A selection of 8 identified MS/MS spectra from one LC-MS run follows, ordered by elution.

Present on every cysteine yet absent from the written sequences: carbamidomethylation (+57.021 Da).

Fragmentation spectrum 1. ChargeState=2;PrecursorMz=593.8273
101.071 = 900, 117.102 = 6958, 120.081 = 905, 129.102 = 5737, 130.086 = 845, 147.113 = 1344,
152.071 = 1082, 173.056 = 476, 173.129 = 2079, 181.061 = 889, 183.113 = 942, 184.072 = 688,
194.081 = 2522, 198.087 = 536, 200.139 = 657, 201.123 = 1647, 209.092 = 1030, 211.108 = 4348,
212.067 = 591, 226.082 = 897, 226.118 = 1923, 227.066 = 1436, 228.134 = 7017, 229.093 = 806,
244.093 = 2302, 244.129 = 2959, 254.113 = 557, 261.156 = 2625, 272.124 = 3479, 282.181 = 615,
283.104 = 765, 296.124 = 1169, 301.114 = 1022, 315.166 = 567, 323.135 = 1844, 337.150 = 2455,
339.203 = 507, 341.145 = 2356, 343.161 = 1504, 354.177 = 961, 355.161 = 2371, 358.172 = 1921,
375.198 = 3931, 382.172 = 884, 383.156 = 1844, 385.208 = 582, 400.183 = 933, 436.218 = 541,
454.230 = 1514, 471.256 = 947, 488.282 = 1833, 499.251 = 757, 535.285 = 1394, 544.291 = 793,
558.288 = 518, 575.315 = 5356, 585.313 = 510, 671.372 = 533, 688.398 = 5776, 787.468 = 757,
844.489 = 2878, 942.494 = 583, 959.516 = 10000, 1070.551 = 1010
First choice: VQDGVLSINNK (99%)
Chemical formula: C50H87N15O18; Source protein: Bm12956 (Bm12956, A0A0K0IWE1); Location: 43-53
Ions assigned: y9 = 959.516, b2 = 228.134, y6 = 688.398, y1-H2O = 129.102, y5 = 575.315, b2-NH3 = 211.108, y3 = 375.198, internal-DGV = 272.124, y2-NH3 = 244.129, y8 = 844.489, y2 = 261.156, internal-QD = 244.093, internal-LS-CO = 173.129, y3-NH3 = 358.172, b4-NH3 = 383.156, y4 = 488.282, internal-LS = 201.123, b3 = 343.161, y10-H2O^2+ = 535.285, y1 = 147.113, internal-QDG = 301.114, y10-NH3 = 1070.551, y4-NH3 = 471.256, internal-LS-H2O = 183.113, b4 = 400.183, immonium Q = 101.071, b4-H2O = 382.172, y1-NH3 = 130.086, internal-NN = 229.093, y10^2+ = 544.291, y7 = 787.468, b5 = 499.251, a2 = 200.139, y9-NH3 = 942.494, internal-DGVL = 385.208, a3 = 315.166, y6-NH3 = 671.372, y5-NH3 = 558.288, prec-NH3^2+ = 585.313, internal-DG = 173.056

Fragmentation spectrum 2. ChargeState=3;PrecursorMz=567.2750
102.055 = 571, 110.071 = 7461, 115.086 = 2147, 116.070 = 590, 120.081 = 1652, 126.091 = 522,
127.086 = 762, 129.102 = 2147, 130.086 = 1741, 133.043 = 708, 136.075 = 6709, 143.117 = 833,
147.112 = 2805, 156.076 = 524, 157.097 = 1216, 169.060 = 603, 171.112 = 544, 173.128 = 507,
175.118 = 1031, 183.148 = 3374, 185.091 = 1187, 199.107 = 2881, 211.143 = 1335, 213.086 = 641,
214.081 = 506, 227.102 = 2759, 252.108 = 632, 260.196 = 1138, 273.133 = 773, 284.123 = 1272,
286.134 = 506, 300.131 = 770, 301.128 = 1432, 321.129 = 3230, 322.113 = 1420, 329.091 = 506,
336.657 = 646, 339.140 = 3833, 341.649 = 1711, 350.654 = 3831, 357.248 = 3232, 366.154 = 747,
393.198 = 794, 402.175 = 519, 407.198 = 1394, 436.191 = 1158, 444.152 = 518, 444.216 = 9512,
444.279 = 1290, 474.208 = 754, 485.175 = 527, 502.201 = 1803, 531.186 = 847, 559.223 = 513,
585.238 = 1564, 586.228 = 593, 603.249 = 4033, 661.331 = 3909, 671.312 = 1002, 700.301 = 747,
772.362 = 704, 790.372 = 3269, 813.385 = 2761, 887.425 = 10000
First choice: SNHYTPLPEGCSPLK (99%)
Chemical formula: C74H114N20O24S; Source protein: Putative H/ACA ribonucleoprotein complex subunit 4 (Bm8359, A0A1P6CDC2); Location: 54-68
Ions assigned: y8 = 887.425, y8^2+ = 444.216, immonium H = 110.071, immonium Y = 136.075, b5 = 603.249, y6 = 661.331, b3 = 339.140, b6^2+ = 350.654, internal-PL-CO = 183.148, y7 = 790.372, y3 = 357.248, b3-H2O = 321.129, internal-TP = 199.107, y1 = 147.112, b7 = 813.385, internal-PE = 227.102, y1-H2O = 129.102, b4 = 502.201, y1-NH3 = 130.086, b6-H2O^2+ = 341.649, b5-H2O = 585.238, internal-HY = 301.128, b3-NH3 = 322.113, b7^2+ = 407.198, internal-PL = 211.143, y4 = 444.279, internal-PEG = 284.123, internal-SP-CO = 157.097, internal-SP = 185.091, y2 = 260.196, internal-PEGCS = 531.186, internal-HY-CO = 273.133, a4 = 474.208, b6 = 700.301, immonium C(cam) = 133.043, y7-H2O = 772.362, internal-NH = 252.108, b5-NH3 = 586.228, immonium E = 102.055, internal-TP-CO = 171.112, b4-NH3 = 485.175, internal-HYT = 402.175, internal-PEGC = 444.152

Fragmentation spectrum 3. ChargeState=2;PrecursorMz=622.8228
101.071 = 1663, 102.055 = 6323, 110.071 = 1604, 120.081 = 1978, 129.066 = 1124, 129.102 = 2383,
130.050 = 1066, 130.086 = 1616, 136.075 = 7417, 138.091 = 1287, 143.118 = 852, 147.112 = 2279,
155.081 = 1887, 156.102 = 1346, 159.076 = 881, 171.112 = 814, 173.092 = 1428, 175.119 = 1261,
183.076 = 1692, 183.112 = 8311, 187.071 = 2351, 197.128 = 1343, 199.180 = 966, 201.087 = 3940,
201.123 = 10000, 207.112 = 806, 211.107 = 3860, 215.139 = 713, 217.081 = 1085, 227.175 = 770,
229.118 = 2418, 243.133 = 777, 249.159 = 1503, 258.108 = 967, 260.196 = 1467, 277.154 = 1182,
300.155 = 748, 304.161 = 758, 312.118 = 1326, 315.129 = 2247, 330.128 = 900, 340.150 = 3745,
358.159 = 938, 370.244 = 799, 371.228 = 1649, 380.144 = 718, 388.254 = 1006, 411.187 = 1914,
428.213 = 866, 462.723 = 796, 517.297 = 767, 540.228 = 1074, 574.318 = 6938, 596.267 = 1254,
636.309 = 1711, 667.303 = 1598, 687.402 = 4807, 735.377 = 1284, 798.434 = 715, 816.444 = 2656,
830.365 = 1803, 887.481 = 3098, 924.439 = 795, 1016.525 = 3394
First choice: EVEAELGEQLK (99%)
Chemical formula: C53H89N13O21
Ions assigned: a2 = 201.123, y5 = 574.318, a1 = 102.055, y6 = 687.402, internal-EA = 201.087, b2-H2O = 211.107, b3-H2O = 340.150, y9 = 1016.525, y8 = 887.481, y7 = 816.444, b2 = 229.118, y1-H2O = 129.102, internal-GE = 187.071, y1 = 147.112, internal-GEQ = 315.129, b4-H2O = 411.187, internal-EA-H2O = 183.076, immonium Q = 101.071, y3-NH3 = 371.228, y1-NH3 = 130.086, y2 = 260.196, internal-EA-CO = 173.092, internal-EAE-H2O = 312.118, b5-H2O = 540.228, y3 = 388.254, internal-EQ = 258.108, b3 = 358.159, internal-EAE = 330.128, internal-GE-CO = 159.076, internal-LGEQ = 428.213, internal-LG-CO = 143.118, internal-LG = 171.112, y3-H2O = 370.244, internal-EL = 243.133, y4 = 517.297, internal-VEA = 300.155, y7-H2O = 798.434, internal-EL-CO = 215.139

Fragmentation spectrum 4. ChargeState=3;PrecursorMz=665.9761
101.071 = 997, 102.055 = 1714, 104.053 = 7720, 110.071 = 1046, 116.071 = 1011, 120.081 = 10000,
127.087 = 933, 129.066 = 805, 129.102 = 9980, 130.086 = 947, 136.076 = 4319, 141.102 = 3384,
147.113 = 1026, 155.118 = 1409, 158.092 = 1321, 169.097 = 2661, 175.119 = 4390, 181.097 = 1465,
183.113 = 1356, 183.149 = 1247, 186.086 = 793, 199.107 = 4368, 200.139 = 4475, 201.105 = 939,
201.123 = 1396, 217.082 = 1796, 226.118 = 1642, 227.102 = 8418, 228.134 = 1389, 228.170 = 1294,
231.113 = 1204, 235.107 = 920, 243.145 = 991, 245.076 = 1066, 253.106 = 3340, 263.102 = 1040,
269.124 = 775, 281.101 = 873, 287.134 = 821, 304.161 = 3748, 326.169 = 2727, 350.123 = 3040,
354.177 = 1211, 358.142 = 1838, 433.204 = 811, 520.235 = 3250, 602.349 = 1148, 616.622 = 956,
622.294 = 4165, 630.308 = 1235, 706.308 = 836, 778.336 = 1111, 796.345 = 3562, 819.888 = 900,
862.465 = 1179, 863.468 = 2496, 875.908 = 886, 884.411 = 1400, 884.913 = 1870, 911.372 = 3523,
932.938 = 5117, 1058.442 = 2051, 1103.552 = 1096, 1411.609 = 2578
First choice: MPEVKPAGQFDEFSEER (99%)
Chemical formula: C87H130N22O30S; Source protein: FXNA-like protease (Bm1828, A0A0H5SIY5); Location: 66-82
Ions assigned: immonium F = 120.081, immonium M = 104.053, y16^2+ = 932.938, y1 = 175.119, y16^3+ = 622.294, y2 = 304.161, y6 = 796.345, y7 = 911.372, y4 = 520.235, internal-PEV = 326.169, y12 = 1411.609, y8 = 1058.442, y15^2+ 13C = 884.913, b3 = 358.142, immonium E = 102.055, internal-PAG = 226.118, y15^2+ = 884.411, y1-NH3 = 158.092, internal-PAGQ = 354.177, y6-H2O = 778.336, immonium Q = 101.071, a2 = 201.105, y14^2+ = 819.888, y12^2+ = 706.308, y2-NH3 = 287.134, y3 = 433.204

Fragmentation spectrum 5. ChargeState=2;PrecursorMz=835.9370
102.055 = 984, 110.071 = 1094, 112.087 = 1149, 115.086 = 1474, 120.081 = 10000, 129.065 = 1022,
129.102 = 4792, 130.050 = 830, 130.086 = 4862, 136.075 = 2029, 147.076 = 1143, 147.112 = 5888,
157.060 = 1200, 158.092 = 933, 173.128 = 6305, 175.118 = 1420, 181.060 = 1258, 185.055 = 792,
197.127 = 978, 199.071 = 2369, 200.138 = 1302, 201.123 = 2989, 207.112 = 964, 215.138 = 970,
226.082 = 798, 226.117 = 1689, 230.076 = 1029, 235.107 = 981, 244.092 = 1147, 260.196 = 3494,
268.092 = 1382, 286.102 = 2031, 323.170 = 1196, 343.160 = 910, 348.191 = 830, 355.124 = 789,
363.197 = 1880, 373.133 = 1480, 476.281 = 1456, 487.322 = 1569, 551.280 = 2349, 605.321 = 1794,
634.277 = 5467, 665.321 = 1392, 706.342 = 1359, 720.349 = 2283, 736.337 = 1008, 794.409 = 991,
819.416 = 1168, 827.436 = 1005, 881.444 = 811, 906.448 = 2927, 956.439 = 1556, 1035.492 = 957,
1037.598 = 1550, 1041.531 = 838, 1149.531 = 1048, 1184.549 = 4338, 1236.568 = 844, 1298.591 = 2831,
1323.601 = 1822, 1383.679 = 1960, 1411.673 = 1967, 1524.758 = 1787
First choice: [+42.0106]-SSSSSRPPQLDNLLK (99%)
Chemical formula: C70H119N21O26; Source protein: 1,4-alpha-glucan branching enzyme (Bm5528, A0A4E9FA70); Location: 2-16
Ions assigned: y1 = 147.112, b6 = 634.277, y1-NH3 = 130.086, y1-H2O = 129.102, b11 = 1184.549, y2 = 260.196, b12 = 1298.591, b2-H2O = 199.071, internal-PPQLD = 551.280, b3-H2O = 286.102, b13 = 1411.673, a13 = 1383.679, b14 = 1524.758, y4 = 487.322, b9 = 956.439, y9 = 1037.598, b4-H2O = 373.133, internal-PPQLDN = 665.321, b13^2+ = 706.342, internal-PPQ = 323.170, immonium R-NH3 = 112.087, a1 = 102.055, internal-LDN = 343.160, b1 = 130.050

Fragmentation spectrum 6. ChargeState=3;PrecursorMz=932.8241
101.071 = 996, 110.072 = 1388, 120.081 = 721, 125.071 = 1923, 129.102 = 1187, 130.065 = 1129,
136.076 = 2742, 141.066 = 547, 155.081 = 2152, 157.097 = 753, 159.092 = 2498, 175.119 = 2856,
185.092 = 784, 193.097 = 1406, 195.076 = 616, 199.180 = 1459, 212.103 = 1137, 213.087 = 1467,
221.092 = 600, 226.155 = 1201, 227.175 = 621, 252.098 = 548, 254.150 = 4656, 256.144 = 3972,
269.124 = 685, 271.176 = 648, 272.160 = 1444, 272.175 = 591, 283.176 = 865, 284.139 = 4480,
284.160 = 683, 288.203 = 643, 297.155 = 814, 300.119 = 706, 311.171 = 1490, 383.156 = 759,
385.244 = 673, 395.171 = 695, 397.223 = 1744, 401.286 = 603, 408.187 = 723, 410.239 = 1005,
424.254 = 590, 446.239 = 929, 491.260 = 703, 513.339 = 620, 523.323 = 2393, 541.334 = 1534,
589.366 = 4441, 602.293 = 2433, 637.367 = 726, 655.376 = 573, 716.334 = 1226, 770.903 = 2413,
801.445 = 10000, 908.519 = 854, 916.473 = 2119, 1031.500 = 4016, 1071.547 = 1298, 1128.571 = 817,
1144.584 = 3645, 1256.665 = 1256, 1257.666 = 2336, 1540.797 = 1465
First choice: GTIIGVNPGVGYQPWLLDDPDSTLIR (99%)
Chemical formula: C127H198N32O39; Source protein: Bm4435 (Bm4435, A0A4E9EYK4); Location: 89-114
Ions assigned: y7 = 801.445, b3-H2O = 254.150, internal-PW = 284.139, y5 = 589.366, y9 = 1031.500, internal-PW-CO = 256.144, y10 = 1144.584, y1 = 175.119, immonium Y = 136.076, immonium W = 159.092, internal-PGVGYQ = 602.293, y13^2+ = 770.903, b6-H2O = 523.323, y11 = 1257.666, internal-PG = 155.081, y8 = 916.473, internal-PWL = 397.223, b6 = 541.334, internal-VNP = 311.171, internal-DP = 213.087, y13 = 1540.797, internal-II-CO = 199.180, b3 = 272.160, internal-GY-CO = 193.097, y19^2+ = 1071.547, b13 = 1256.665, internal-GV-CO = 129.102, internal-NP = 212.103, immonium Q = 101.071, b10 = 908.519, y20^2+ = 1128.571, internal-DP-CO = 185.092, internal-GV = 157.097, b7-H2O = 637.367, internal-PDS = 300.119, internal-NPG = 269.124, b4 = 385.244, y2-NH3 = 271.176, y2 = 288.203, internal-II = 227.175, a6 = 513.339, y3 = 401.286, internal-GY = 221.092, b5-H2O = 424.254, b7 = 655.376, b2-H2O = 141.066

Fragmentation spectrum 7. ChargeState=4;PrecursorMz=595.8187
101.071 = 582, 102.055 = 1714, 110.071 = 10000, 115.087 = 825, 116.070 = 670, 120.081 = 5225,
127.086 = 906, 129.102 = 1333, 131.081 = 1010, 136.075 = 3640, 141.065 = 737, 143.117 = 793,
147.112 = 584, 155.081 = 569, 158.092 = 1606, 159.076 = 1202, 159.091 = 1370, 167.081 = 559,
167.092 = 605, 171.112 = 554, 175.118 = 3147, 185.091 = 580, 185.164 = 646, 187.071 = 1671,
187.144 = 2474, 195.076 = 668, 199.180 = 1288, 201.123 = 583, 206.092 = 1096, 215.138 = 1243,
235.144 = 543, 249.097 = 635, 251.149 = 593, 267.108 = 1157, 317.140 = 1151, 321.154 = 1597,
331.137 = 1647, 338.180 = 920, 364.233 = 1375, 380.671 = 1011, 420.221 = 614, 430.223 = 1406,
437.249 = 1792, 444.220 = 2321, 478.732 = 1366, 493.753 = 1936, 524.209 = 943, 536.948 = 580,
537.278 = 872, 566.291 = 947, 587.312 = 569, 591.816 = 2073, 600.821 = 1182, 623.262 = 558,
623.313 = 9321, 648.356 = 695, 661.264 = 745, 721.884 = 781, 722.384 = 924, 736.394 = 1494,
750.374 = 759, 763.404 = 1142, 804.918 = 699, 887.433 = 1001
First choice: ILHEAEGHVITLETTIGEVYR (99%)
Chemical formula: C106H170N28O34
Ions assigned: immonium H = 110.071, y5 = 623.313, immonium Y = 136.075, y1 = 175.118, internal-IT-CO = 187.144, b8^2+ = 444.220, b11-H2O^2+ = 591.816, b9^2+ = 493.753, y3 = 437.249, immonium E = 102.055, internal-EG = 187.071, y1-NH3 = 158.092, y2-NH3 = 321.154, y6 = 736.394, b3 = 364.233, a2 = 199.180, internal-IT = 215.138, internal-EG-CO = 159.076, b11^2+ = 600.821, internal-HE = 267.108, b14-H2O^2+ = 763.404, b8 = 887.433, y4 = 566.291, a7 = 722.384, y2 = 338.180, internal-IG-CO = 143.117, b13^2+ = 721.884, b7 = 750.374, b12-H2O^2+ = 648.356, internal-HE-H2O = 249.097, y3-NH3 = 420.221, internal-LH = 251.149, internal-IG = 171.112

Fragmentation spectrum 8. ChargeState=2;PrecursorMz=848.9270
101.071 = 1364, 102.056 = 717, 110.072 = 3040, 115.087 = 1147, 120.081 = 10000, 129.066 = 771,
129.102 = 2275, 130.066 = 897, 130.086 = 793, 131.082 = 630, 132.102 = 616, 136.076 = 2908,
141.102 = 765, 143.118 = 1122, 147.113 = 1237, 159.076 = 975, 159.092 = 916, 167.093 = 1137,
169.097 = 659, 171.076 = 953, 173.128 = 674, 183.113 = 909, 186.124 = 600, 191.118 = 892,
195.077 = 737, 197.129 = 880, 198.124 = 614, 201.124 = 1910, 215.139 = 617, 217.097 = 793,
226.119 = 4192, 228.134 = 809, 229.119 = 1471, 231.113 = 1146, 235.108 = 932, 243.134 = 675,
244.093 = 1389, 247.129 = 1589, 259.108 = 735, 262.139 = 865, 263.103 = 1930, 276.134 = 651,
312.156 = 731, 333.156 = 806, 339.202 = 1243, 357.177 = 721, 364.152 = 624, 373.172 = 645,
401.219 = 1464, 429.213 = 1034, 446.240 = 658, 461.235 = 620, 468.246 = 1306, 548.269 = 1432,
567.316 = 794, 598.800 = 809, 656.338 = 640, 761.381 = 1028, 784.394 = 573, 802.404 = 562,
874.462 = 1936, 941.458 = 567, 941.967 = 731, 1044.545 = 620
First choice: QFGIIDQIETSAFDL (99%)
Chemical formula: C77H117N17O26; Source protein: ATP-dependent Clp protease proteolytic subunit (bma-clpp-1, A0A0H5S7U2); Location: 192-206
Ions assigned: immonium F = 120.081, y2 = 247.129, y2-H2O = 229.119, a1 = 101.071, b4-NH3 = 429.213, b3 = 333.156, b2-NH3 = 259.108, internal-IDQ = 357.177, immonium E = 102.056, b4 = 446.240, b2 = 276.134, b6-H2O = 656.338, b9 = 1044.545, y1 = 132.102, b7-H2O = 784.394, b7 = 802.404

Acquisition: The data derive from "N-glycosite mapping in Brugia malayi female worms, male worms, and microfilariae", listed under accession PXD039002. Biological source: Brugia malayi. The digesting enzyme was trypsin. Setup: Q Exactive, HCD.